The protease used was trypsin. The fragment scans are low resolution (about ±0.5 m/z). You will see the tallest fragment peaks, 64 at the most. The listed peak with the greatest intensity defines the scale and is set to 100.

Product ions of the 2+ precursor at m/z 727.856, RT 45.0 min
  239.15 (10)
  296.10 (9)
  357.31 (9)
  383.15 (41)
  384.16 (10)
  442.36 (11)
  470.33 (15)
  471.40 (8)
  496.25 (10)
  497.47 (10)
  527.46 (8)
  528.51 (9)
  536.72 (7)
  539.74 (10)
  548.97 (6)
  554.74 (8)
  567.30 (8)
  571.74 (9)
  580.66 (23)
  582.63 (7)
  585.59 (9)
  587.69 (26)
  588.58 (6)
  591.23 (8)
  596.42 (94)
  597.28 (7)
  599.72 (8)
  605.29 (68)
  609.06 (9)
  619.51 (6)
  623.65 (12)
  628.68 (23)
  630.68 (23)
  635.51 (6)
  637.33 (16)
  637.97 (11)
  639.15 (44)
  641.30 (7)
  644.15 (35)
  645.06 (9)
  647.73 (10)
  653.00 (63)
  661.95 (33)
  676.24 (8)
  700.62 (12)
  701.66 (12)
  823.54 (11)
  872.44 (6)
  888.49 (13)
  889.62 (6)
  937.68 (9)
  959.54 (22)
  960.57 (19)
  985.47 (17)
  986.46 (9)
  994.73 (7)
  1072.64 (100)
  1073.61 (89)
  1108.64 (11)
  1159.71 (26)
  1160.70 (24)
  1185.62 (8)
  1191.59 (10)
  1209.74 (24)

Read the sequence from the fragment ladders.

Since the precursor at m/z 727.856 has charge 2+, its neutral mass is 1453.697 Da.

The y series goes from the C-terminus, and its starting value is water plus a proton (19.018):
y2 239.15: +220.13 = perhaps G + Y (order unknown)
y3 296.10: +56.95 = G
y4 383.15: +87.05 = S
y5 496.25: +113.10 = L/I
y? 985.47: +489.22 = a stretch that the mass alone does not identify
y? 1185.62: +200.15 = perhaps A + E, or L/I + S, or T + V (order unknown)
Difference between MH+ and the last y ion: 269.08 = perhaps L/I + R (order unknown)

Series: b; read from: N-terminus; start: a proton (1.007):
b? 357.31: +356.30 = a stretch that the mass alone does not identify
b? 470.33: +113.02 = L/I
b? 527.46: +57.13 = G
b? 641.30: +113.84 = tentatively N, or G + G
b? 888.49: +247.19 = perhaps C(+57.02) + S (order unknown)
b? 959.54: +71.05 = A
b? 1072.64: +113.10 = L/I
b? 1159.71: +87.07 = S
Remainder from the last b ion to MH+ minus water: 276.98 = perhaps N + Y (order unknown)

Between the cleavages of b 357.31 and y 1185.62, by the precursor mass: 87.22 = S

The steps fix [269.08 Da]SLG[113.84 Da][247.19 Da]ALSG[220.13 Da], where a mass stands for residues that they leave open. I and L are not distinguished.

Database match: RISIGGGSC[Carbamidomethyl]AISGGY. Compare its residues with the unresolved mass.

RI accounts for the 269.08 gap (calc. 269.185).
GG accounts for the 113.84 gap (calc. 114.043).
SC[Carbamidomethyl] accounts for the 247.19 gap (calc. 247.063).
GY accounts for the 220.13 gap (calc. 220.085).
Whole peptide: calculated 1453.698 Da, measured 1453.697.

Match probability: 99%
Peak annotations: [(239.15, "y2"), (296.10, "y3"), (357.31, "b3"), (383.15, "y4"), (384.16, "y4 iso1"), (442.36, "a4"), (470.33, "b4"), (496.25, "y5"), (527.46, "b5"), (609.06, "b13++"), (637.33, "b14++"), (641.30, "b7"), (888.49, "b9"), (889.62, "b9 iso1"), (959.54, "b10"), (985.47, "y11"), (986.46, "y11 iso1"), (1072.64, "b11"), (1159.71, "b12"), (1160.70, "b12 iso1"), (1185.62, "y13")]